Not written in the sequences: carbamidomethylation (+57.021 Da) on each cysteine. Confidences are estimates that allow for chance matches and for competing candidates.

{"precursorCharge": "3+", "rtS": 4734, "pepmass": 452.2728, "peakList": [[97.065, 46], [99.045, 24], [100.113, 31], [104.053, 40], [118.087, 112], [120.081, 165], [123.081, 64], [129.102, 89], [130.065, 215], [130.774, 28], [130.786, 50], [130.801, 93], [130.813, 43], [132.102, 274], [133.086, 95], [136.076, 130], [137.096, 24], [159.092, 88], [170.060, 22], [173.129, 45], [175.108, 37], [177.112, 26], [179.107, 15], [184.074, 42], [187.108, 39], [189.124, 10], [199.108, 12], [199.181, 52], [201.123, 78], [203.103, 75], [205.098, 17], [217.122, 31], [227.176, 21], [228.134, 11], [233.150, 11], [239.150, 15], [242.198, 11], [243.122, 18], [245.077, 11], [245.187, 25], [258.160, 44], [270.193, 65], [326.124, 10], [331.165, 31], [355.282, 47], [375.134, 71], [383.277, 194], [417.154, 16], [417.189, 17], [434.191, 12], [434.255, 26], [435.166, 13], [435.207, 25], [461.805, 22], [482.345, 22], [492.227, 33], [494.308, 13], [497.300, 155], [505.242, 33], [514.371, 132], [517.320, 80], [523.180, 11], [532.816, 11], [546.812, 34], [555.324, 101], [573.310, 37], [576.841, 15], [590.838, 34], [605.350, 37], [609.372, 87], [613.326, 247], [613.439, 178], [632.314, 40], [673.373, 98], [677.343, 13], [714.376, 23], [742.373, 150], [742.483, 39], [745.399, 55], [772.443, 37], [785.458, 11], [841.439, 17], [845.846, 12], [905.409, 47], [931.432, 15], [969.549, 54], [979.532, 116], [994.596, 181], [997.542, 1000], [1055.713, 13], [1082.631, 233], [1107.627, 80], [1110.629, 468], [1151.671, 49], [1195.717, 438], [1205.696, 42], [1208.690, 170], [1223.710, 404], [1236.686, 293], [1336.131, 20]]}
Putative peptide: RLIDDEVRILI (very strong)
PTMs: none
Molecular formula: C60H107N17O18
Monoisotopic mass: 1353.7980 Da
Mass error: -1.1 ppm
Explained intensity: 52%
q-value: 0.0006
Protein match: Mitochondrial inner membrane m-AAA protease component AFG3L2 (AFG3L2, Q9Y4W6)
Position in protein: 695-705
Species: Homo sapiens
Fragment annotation:
132.102 → y(1)
227.176 → y(2)-H2O
242.198 → a(2)
245.077 → int(DE)
245.187 → y(2)
270.193 → b(2)
355.282 → a(3)
383.277 → b(3)
482.345 → int(VRIL)
514.371 → y(4)
546.812 → b(9)-H2O++
613.326 → b(5)
613.439 → y(5)
714.376 → a(6)
742.373 → b(6)
742.483 → y(6)
841.439 → b(7)
969.549 → a(8)
979.532 → b(8)-H2O
997.542 → b(8)
1082.631 → a(9)
1110.629 → b(9)
1195.717 → a(10)
1205.696 → b(10)-H2O
1223.710 → b(10)

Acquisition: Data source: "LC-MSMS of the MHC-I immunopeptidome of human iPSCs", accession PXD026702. The origin of the sample is Homo sapiens. Conditions of this sample: strain: Fibro-iPSC; material: cells; treatment: interferon gamma; dose: 40 ng/mL; time: 72 hours; extract: MHC class I immunoprecipitation (W6/32). Protease digestion: not performed. The measurements were made on Q Exactive HF.